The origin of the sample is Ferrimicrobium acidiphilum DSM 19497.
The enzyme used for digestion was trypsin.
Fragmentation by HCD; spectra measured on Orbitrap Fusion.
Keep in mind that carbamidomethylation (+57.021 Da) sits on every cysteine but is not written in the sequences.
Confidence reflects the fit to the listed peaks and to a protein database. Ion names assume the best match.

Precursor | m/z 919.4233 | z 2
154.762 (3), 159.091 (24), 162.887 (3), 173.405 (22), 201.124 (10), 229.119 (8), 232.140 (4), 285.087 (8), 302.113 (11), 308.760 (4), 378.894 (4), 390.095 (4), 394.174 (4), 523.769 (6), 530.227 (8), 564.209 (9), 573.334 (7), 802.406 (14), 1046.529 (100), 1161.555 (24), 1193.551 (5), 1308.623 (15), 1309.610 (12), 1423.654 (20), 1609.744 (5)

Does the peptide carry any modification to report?
No, none to report.

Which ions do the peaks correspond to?
y_2+ +GR 232.140
y_5+ +IVE 573.334
y_8+ +GGD 802.406
y_10+ +PF 1046.529
y_10++ 523.769
y_11+ +D 1161.555
y_12+ +F 1308.623
y_13+ +D 1423.654
y_14+ +W 1609.744
b_2+ +DL 229.119
b_4+ +WD 530.227
a_2+ 201.124
int(WD) 302.113
int(WDFD) 564.209
immonium W 159.091

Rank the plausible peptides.
DLWDFDPFGGDIVEGR
Match confidence: firm, 99%